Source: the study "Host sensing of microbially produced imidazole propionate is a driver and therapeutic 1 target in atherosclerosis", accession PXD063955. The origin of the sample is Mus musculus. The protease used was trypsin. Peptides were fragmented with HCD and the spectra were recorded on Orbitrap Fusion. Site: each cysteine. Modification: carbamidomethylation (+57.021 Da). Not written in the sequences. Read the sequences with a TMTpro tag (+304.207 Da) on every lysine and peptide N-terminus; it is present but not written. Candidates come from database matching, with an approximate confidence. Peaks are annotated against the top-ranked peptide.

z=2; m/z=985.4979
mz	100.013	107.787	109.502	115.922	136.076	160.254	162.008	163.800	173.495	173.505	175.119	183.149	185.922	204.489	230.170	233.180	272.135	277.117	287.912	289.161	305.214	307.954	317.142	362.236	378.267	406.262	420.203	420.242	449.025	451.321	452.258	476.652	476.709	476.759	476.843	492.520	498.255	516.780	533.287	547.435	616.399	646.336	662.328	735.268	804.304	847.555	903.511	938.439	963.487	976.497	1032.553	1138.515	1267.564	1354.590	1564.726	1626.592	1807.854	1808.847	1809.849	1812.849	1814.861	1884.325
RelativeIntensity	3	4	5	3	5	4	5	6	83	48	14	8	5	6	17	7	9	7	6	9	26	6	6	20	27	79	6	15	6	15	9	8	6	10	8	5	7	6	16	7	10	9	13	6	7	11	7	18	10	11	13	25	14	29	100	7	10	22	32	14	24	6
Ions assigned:
  175.119 y1
  289.161 y2
  420.203 y3
  533.287 y4
  662.328 y5
  938.439 y7
  1138.515 y9
  1267.564 y10
  1354.590 y11
  1564.726 y13
  406.262 b1
  616.399 b3
  903.511 b6
  1032.553 b7
  272.135 y2-NH3
  378.267 a1
  976.497 prec-H2O++
  277.117 int. EF
  498.255 int. PLSEA
  305.214 cleaved tag
Rank 1: TPLSEAEFEEIMNR - near certain
Mods: only the fixed ones
Chemical formula: C79[13C]7H137N19[15N]2O29S
Explained intensity: 47%
Bond coverage: 11 of 13
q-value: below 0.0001
Source protein: Cleavage and polyadenylation specificity factor subunit 6 (Cpsf6, Q6NVF9)
Protein positions: 407-420
Protein's organism: Mus musculus
Residues the ladder does not order: P2-L3, F8-E9